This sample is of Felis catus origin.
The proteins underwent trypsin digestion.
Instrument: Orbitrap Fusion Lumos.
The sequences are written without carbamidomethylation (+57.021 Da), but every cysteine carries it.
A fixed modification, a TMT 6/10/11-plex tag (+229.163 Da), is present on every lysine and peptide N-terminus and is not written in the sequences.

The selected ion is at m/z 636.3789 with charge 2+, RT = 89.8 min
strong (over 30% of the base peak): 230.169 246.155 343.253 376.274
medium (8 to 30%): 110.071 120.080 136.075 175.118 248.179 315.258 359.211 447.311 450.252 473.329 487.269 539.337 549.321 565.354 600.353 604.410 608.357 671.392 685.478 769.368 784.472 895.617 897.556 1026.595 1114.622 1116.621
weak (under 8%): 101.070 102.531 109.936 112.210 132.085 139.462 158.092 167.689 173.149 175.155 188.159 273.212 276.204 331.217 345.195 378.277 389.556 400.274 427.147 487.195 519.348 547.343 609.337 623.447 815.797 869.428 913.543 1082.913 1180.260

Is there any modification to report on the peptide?
Negative.

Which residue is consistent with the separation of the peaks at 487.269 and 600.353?
That is a gap of 113.084, so it matches leucine or isoleucine (L/I) (residue mass 113.084).

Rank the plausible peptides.
EQLALLEAR (0.99)

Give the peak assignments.
immonium Q at 101.07, y1-NH3 at 158.09, y1 at 175.12, cleaved tag at 230.17, y2 at 246.16, a1 at 331.22, b1 at 359.21, b2 at 487.27, b3 at 600.35, b4 at 671.39, b5 at 784.47, b6 at 897.56, y8 at 913.54, b7 at 1026.60